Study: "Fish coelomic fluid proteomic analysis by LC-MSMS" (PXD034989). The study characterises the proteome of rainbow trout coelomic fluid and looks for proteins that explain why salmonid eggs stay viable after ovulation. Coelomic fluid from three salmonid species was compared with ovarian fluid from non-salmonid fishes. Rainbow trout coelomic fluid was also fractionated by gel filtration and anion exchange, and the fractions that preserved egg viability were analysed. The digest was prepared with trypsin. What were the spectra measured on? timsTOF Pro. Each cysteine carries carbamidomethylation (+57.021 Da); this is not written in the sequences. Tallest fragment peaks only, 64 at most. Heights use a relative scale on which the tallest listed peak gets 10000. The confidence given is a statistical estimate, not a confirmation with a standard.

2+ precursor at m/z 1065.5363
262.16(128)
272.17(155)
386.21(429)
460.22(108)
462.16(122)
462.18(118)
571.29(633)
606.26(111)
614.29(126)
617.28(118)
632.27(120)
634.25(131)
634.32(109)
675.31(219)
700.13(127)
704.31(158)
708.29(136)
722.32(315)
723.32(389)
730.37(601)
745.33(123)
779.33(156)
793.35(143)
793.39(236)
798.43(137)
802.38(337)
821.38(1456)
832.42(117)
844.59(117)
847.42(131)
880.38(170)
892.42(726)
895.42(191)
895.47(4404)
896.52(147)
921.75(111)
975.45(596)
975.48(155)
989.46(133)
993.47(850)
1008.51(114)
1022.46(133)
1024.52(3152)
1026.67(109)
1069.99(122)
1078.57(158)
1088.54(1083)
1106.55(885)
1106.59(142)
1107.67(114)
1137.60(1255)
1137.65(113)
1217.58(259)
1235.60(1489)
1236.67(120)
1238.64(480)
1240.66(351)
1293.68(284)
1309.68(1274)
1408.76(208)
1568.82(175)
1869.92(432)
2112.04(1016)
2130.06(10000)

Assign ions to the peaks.
272.17 y2 +PR, 386.21 y3 +N, 571.29 y5 +NA, 798.43 y7 +NI, 895.47 y8 +P, 1024.52 y9 +E, 1137.60 y10 +L, 1238.64 y11 +T, 1309.68 y12 +A, 1408.76 y13 +V, 1869.92 y17, 722.32 b6, 821.38 b7 +V, 892.42 b8 +A, 993.47 b9 +T, 1106.55 b10 +L, 1235.60 b11 +E, 704.31 b6-H2O, 975.45 b9-H2O, 1088.54 b10-H2O, 1217.58 b11-H2O, 793.39 a7, 1078.57 a10, 2130.06 precursor

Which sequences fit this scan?
IFVDSCVATLEPNINANPR [firm, 99%]